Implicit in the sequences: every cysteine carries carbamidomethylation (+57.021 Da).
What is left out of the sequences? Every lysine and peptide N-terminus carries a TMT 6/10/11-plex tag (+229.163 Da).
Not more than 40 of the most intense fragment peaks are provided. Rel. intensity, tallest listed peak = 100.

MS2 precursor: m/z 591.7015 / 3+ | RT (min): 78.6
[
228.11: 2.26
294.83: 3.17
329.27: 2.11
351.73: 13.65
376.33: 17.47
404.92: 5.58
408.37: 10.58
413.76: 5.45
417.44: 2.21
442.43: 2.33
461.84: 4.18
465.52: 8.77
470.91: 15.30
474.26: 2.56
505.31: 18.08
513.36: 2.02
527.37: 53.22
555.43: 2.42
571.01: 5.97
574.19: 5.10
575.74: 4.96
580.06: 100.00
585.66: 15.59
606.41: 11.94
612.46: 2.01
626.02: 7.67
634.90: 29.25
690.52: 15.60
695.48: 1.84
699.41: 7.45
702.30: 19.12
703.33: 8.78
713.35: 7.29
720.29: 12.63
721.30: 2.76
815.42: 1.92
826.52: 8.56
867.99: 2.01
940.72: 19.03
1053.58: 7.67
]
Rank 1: VILGTLNLNTEK 0.99
Modifications: only the fixed ones
Elemental formula: C74[13C]8H143N17[15N]2O23
Precursor mass error: +0.8 ppm
Backbone bonds with an ion: 11 of 11
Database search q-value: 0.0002
Protein: Transport and Golgi organization protein 1 homolog (Mia3, Q8BI84)
Precursor neutral mass: 1772.083 Da
Residues the ladder does not order: none
Fragment matches: 329.27: b1, 376.33: y1, 404.92: b6-H2O^2, 413.76: b6^2, 417.44: y5^2, 442.43: b2, 461.84: b7-H2O^2, 465.52: y6-H2O^2, 470.91: b7^2, 474.26: y6^2, 505.31: y2, 527.37: a3 or b8^2, 555.43: b3, 585.66: precursor-H2O^3, 606.41: y3, 612.46: b4, 626.02: b10-H2O^2, 634.90: b10^2, 690.52: b11-H2O^2, 695.48: b5-H2O, 699.41: b11^2, 702.30: y4-H2O, 703.33: y4-H2O iso1, 713.35: b5, 720.29: y4, 721.30: y4 iso1, 815.42: y5-H2O, 826.52: b6, 940.72: b7, 1053.58: b8

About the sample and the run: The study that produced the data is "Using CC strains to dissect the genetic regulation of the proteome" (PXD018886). Source organism: Mus musculus. Experimental condition: material: liver; strain: Collaborative Cross inbred strains (mixed); mixed: 10 Collaborative Cross mice of both sexes plus pooled reference channel. The digestion used trypsin. Tandem mass spectra were obtained on Orbitrap Fusion Lumos by means of CID fragmentation. Fragment tolerance: 0.5 m/z.